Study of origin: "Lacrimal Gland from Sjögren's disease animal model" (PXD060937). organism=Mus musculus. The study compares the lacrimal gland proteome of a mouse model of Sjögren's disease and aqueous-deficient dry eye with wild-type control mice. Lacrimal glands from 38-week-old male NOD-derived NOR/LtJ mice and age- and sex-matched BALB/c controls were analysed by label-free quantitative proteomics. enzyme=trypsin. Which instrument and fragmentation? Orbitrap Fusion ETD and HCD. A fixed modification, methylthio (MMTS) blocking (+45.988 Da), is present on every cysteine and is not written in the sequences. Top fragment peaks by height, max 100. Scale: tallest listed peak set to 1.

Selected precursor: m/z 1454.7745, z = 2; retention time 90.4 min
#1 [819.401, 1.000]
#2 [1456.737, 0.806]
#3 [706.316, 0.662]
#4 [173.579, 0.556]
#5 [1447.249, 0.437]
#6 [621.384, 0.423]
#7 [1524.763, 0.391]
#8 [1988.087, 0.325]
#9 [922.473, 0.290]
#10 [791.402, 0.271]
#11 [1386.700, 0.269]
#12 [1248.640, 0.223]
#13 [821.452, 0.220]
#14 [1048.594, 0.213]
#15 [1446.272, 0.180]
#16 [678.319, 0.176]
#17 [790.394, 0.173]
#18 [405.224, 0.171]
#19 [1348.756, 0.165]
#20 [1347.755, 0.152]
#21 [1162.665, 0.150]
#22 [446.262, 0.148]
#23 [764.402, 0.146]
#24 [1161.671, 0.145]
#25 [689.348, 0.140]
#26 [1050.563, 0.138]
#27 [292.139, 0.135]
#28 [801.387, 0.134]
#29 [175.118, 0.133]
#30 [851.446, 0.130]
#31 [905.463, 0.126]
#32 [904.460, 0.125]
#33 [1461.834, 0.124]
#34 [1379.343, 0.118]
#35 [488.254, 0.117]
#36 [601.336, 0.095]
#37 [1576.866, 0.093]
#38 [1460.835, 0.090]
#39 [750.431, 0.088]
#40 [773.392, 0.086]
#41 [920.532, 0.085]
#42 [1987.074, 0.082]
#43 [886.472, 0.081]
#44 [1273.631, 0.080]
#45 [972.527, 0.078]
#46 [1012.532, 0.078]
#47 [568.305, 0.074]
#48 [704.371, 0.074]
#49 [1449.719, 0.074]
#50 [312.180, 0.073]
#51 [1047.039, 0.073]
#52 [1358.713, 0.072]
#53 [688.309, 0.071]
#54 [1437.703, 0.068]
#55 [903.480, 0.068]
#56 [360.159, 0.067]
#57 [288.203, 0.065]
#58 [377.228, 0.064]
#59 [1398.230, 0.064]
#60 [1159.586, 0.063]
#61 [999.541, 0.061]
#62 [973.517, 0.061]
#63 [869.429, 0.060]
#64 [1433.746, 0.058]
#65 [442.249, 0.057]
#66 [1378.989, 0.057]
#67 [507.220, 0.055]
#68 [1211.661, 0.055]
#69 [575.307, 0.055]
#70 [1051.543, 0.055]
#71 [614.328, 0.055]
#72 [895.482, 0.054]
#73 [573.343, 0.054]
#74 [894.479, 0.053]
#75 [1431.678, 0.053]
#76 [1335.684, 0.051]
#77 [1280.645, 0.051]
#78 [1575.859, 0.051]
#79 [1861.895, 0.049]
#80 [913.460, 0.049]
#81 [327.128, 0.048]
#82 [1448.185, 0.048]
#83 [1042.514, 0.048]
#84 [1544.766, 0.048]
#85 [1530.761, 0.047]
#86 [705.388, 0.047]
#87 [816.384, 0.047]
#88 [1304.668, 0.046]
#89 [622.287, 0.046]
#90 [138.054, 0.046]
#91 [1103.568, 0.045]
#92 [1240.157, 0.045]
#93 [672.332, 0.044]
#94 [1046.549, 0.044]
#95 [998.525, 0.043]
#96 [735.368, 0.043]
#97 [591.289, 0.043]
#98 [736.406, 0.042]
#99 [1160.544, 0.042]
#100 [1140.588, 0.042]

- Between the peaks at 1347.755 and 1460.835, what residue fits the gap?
  A gap of 113.080 fits leucine or isoleucine (L/I), residue mass 113.084.

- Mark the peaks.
  175.118 is y1 | 312.180 is y2 | 621.384 is y5 | 750.431 is y6 | 821.452 is y7 | 920.532 is y8 | 1048.594 is y10 | 1161.671 is y11 | 1347.755 is y12 | 1460.835 is y13 | 1575.859 is y14 | 1987.074 is y18 | 488.254 is b4 | 601.336 is b5 | 764.402 is b6 | 922.473 is b8 | 904.460 is b8-H2O | 1431.678 is b13-NH3 | 1544.766 is b14-NH3 | 1358.713 is b25-H2O++ | 573.343 is a5 | 736.406 is a6 | 894.479 is a8 | 1446.272 is p-NH3++ | 360.159 is LMD internal | 895.482 is a8 isotope | 905.463 is b8-H2O isotope | 1162.665 is y11 isotope | 1348.756 is y12 isotope | 1461.834 is y13 isotope | 1576.866 is y14 isotope

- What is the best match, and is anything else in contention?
  KLMDLYGTPSNIDIWLGAVAEPLVHR
Assignment confidence: near certain
Apparently also in the isolation window: DGIEPGHIPGSVNIPFTEFLTNEGLEK (2+, m/z 1455.73): 446.262 is y4 | 575.307 is y5 | 689.348 is y6 | 706.316 is b7 | 790.394 is y7 | 819.401 is b8 | 903.480 is y8 | 1280.645 is y11 | 1386.700 is b14 | 1524.763 is y13